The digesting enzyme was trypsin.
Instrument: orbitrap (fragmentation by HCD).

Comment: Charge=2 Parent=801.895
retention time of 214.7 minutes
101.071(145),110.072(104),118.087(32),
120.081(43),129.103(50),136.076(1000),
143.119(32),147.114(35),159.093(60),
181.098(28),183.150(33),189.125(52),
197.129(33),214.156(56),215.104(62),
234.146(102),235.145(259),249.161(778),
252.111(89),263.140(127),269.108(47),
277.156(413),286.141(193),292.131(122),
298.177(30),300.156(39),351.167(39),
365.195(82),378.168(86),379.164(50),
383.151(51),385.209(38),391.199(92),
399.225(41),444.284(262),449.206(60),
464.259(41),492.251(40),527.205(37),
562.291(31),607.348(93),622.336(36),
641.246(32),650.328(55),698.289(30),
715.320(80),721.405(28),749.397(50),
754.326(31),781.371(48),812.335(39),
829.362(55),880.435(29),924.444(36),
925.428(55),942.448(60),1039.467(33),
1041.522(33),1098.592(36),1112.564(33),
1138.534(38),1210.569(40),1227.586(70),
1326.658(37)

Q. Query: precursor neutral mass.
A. In daltons, 1601.775, from (m/z − 1.00728) × 2.

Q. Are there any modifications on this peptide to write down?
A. The answer is no.

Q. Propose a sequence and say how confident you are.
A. IYVDAVINHMSGNAV, highly likely, 90%

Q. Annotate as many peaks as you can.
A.
110.07  imm H
118.09  y_1+
136.08  imm Y
189.13  y_2+
215.10  int(VD)
235.15  int(YV-CO)
249.16  a_2+
252.11  int(NH)
263.14  int(YV)
269.11  int(HM)
277.16  b_2+
286.14  y_3-NH3+
365.20  int(INH)
378.17  int(YVD)
383.15  int(NHM)
385.21  int(VDAV)
399.23  int(DAVI)
449.21  int(YVDA)
562.29  b_5+
698.29  y_7-NH3+
715.32  y_7+
812.34  y_8-NH3+
829.36  y_8+
924.44  y_9-H2O+
925.43  y_9-NH3+
942.45  y_9+
1041.52  y_10+
1112.56  y_11+
1210.57  y_12-NH3+
1227.59  y_12+
1326.66  y_13+

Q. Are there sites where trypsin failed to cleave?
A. No missed cleavages.